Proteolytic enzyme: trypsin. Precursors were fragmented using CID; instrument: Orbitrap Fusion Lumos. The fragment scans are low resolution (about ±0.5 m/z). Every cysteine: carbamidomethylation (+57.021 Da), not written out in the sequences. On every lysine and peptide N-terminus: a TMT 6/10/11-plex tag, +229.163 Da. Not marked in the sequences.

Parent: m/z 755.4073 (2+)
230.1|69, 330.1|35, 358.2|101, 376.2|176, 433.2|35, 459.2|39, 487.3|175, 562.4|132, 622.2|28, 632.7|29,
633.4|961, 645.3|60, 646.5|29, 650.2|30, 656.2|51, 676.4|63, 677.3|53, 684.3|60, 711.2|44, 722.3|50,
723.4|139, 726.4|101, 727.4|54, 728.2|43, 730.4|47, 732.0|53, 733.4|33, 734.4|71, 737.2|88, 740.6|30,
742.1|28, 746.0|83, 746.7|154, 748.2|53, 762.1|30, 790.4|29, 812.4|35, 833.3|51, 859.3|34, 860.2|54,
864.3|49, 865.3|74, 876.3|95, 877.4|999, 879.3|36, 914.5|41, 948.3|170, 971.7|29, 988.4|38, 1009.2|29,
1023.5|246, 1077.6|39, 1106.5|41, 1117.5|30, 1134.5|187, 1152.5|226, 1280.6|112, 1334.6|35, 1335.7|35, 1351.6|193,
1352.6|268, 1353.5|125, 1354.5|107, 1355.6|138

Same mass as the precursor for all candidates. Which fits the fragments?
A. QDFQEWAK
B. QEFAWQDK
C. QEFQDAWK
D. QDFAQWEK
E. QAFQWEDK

Answer: C (QEFQDAWK). Ion matches (b and y): 8 for A, 7 for B, 13 for C, 4 for D and 4 for E.

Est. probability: 0.99
Peak identities:
877.4  b5
633.4  y3
1023.5  y6
1152.5  y7
1134.5  b7
376.2  y1
487.3  b2
948.3  b6
562.4  y2
358.2  b1
876.3  y5
734.4  a4
730.4  y4-H2O
1106.5  a7
459.2  a2
330.1  a1
1117.5  b7-NH3